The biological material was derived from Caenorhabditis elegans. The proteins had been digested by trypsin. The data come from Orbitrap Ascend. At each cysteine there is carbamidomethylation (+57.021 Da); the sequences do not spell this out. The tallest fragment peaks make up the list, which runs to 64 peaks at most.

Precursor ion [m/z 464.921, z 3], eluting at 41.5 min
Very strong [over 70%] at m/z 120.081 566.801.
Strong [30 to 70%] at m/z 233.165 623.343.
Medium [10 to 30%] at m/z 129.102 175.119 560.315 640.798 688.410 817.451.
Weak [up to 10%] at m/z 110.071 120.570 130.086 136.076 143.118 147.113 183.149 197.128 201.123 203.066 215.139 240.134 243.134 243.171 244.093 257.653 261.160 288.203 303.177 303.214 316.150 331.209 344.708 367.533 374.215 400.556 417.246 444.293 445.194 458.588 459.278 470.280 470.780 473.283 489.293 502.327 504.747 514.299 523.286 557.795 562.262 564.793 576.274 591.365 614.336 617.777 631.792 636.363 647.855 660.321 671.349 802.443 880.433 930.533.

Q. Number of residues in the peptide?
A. Residues: 12.

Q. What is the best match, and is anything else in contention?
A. FLSDLEKSVAQR (confidence 0.99)

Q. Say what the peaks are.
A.
ion	m/z
y1	175.119
y2	303.177
y3	374.215
y4	473.283
y5	560.315
y6	688.410
y6(2+)	344.708
y7	817.451
y8	930.533
y9(2+)	523.286
y10(2+)	566.801
y11(2+)	623.343
b2	261.160
y10-H2O(2+)	557.795
y11-H2O(2+)	614.336
a2	233.165
int LS	201.123
int SD	203.066
int LE-CO	215.139
int LE	243.134
int LSD	316.150
int SDLE	445.194
immonium F	120.081